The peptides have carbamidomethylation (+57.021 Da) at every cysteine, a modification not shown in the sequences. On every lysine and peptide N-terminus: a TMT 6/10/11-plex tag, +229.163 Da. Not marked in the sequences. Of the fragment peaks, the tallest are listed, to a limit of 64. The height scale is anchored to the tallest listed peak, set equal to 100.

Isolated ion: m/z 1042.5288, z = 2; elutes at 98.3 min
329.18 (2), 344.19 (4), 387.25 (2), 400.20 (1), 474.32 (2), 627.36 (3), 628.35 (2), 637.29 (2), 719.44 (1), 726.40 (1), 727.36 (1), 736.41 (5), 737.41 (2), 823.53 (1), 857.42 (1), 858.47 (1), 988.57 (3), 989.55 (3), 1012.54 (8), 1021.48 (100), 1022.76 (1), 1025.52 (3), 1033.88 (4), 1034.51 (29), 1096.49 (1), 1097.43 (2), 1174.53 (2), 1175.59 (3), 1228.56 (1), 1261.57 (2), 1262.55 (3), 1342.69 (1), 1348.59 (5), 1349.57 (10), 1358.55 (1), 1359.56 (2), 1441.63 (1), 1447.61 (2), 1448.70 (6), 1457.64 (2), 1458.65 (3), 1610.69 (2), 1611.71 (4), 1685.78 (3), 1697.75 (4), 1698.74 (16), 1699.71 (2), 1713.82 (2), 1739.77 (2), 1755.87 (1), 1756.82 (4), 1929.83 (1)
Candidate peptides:
* R[Deamidated]SYVSSGEMMVGGLAPGR - weak
Measured neutral mass: 2083.043 Da
Annotation:
329.18 2 y(3)
344.19 4 unassigned
387.25 2 b(1)
400.20 1 y(4)
474.32 2 unassigned
627.36 3 y(7)
628.35 2 y(7) 13C
637.29 2 b(3)
719.44 1 unassigned
726.40 1 y(8)
727.36 1 unassigned
736.41 5 b(4)
737.41 2 b(4) 13C
823.53 1 unassigned
857.42 1 unassigned
858.47 1 unassigned
988.57 3 y(10)
989.55 3 unassigned
1012.54 8 unassigned
1021.48 100 unassigned
1022.76 1 unassigned
1025.52 3 unassigned
1033.88 4 unassigned
1034.51 29 precursor-NH3++
1096.49 1 b(8)
1097.43 2 unassigned
1174.53 2 unassigned
1175.59 3 unassigned
1228.56 1 unassigned
1261.57 2 y(13)
1262.55 3 unassigned
1342.69 1 unassigned
1348.59 5 y(14)
1349.57 10 unassigned
1358.55 1 unassigned
1359.56 2 unassigned
1441.63 1 unassigned
1447.61 2 unassigned
1448.70 6 unassigned
1457.64 2 b(11)
1458.65 3 unassigned
1610.69 2 unassigned
1611.71 4 unassigned
1685.78 3 unassigned
1697.75 4 y(17)
1698.74 16 unassigned
1699.71 2 unassigned
1713.82 2 unassigned
1739.77 2 unassigned
1755.87 1 b(15)
1756.82 4 unassigned
1929.83 1 unassigned

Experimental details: Sample from Homo sapiens. Proteins were subjected to digestion with trypsin. Spectra were acquired by CID fragmentation; the instrument was Orbitrap Fusion. The fragment scans are low resolution (about ±0.5 m/z).